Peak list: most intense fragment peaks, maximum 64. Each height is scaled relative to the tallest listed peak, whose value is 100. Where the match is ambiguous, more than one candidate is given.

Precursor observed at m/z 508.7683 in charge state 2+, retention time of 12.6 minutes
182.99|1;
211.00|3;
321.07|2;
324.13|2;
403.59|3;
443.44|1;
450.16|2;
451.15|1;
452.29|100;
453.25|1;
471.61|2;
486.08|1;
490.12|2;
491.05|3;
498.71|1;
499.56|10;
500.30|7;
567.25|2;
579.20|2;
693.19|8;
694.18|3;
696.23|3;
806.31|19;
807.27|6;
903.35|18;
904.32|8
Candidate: IPLNEESSK 99%
Modifications: none; Molecular formula: C43H73N11O17; Monoisotopic mass: 1015.5186 Da; Intensity explained: 90%; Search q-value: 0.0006; Precursor neutral mass: 1015.522 Da; Residues the ladder does not order: S7-K9
Peak annotations: 452.29 [y8(2+)]; 806.31 [y7]; 903.35 [y8]; 499.56 [parent-H2O(2+)]; 904.32 [y8 iso1]; 693.19 [y6]; 807.27 [y7 iso1]; 403.59 [y7(2+)]; 211.00 [b2]; 694.18 [y6 iso1]; 696.23 [b6]; 450.16 [y4]; 321.07 [y3]; 579.20 [y5]; 567.25 [b5]; 324.13 [b3]

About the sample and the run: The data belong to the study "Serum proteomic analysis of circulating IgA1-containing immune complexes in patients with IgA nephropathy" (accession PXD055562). The sample: organism: Homo sapiens; material: blood serum; extract: polymeric IgA1 fraction. The peptides come from proteins digested with trypsin. Instrument used: LTQ Orbitrap Velos. Expect fragment mass errors of up to 0.5 m/z.